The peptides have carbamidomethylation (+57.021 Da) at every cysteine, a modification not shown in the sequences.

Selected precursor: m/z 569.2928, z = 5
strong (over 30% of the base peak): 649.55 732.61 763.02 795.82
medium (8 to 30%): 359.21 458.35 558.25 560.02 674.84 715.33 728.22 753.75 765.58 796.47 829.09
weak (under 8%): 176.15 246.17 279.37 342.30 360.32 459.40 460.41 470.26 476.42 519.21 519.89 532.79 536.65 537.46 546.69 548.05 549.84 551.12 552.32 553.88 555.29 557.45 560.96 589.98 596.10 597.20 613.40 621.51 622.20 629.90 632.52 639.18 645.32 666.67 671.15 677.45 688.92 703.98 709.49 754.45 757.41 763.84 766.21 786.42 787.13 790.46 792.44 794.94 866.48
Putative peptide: FTNVAKPVVCHNLDRETSGCVVLAR
Confidence: 0.90
Also possible: nothing close
Explained intensity: 42%
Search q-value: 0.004
Source protein: Pseudouridylate synthase RPUSD4, mitochondrial (Tb09.160.2000, Q38FJ3)
Location: 198-222
Protein's organism: Trypanosoma brucei
Neutral mass: 2841.428 Da
Fragment ions: 246.17 y(2) | 359.21 y(3) | 360.32 y(3) 13C | 458.35 y(4) | 459.40 y(4) 13C | 557.45 y(5) | 728.22 y(19)^3 | 763.02 b(20)^3 | 795.82 y(14)^2 or b(21)^3 | 829.09 b(22)^3

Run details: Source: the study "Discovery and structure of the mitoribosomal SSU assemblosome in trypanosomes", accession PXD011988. This sample is of Trypanosoma brucei brucei TREU927 origin. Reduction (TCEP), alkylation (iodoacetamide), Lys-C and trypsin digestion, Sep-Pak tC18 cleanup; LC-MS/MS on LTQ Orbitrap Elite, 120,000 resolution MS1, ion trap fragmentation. Sample details: strain: TREU927; material: affinity-purified mitoribosomal small subunit assembly intermediate. Digest: trypsin. Data acquired on LTQ Orbitrap Elite. Fragments were measured at unit resolution, so match them within 0.5 m/z.